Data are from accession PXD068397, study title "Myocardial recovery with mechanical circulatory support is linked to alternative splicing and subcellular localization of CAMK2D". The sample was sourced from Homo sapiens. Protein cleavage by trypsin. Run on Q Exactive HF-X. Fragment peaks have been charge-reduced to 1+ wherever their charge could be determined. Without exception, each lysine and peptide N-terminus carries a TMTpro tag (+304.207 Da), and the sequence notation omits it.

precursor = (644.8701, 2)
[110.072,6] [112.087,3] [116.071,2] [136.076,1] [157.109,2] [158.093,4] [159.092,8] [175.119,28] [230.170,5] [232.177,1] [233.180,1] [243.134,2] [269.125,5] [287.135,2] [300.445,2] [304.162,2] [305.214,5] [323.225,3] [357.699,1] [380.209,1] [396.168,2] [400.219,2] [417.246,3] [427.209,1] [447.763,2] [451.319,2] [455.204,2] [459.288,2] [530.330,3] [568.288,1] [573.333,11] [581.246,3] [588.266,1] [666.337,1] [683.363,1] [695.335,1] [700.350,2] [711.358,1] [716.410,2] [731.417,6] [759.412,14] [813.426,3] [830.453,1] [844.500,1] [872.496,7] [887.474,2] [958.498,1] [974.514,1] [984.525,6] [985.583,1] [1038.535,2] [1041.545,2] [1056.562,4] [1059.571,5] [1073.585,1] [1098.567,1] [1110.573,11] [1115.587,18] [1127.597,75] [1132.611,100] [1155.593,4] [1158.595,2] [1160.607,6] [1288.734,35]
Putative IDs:
1. PGNWILER	99%
Modifications: only the fixed ones | Precursor mass error: -0.3 ppm | Cleavages seen: 7 of 7 | Order not fixed by the main ion series: none
Fragment ions: y1 at 175.12, y2 at 304.16, y3 at 417.25, y4 at 530.33, y5 at 716.41, y6 at 830.45, y7 at 887.47, b2 at 459.29, b3 at 573.33, b4 at 759.41, b5 at 872.50, b6 at 985.58, y1-H2O at 157.11, y1-NH3 at 158.09, y2-NH3 at 287.14, y3-NH3 at 400.22, y6-NH3 at 813.43, a4 at 731.42, a5 at 844.50, parent at 1288.73, imm R-NH3 at 112.09, imm W at 159.09, cleaved tag at 305.21